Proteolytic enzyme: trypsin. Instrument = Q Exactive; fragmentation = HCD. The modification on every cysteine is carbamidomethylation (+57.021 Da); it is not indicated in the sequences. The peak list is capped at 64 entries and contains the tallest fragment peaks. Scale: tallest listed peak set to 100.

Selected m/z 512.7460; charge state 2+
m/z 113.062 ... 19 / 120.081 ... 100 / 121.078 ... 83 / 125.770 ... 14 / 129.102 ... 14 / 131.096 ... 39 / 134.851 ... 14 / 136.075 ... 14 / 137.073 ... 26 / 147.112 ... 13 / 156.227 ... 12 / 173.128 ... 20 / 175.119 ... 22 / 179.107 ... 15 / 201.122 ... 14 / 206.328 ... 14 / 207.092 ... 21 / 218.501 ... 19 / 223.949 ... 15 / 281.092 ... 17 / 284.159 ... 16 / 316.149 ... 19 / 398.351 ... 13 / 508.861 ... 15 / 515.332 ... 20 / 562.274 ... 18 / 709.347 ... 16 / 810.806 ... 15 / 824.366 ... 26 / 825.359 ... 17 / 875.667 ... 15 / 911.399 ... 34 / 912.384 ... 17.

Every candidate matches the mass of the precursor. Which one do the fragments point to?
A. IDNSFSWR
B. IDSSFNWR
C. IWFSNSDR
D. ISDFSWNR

Option D: ISDFSWNR.

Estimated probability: 0.99
Fragment ions: imm F 120.081 | a2 173.128 | y1 175.119 | b2 201.122 | b3 316.149 | y4 562.274 | y5 709.347 | y6 824.366 | y7 911.399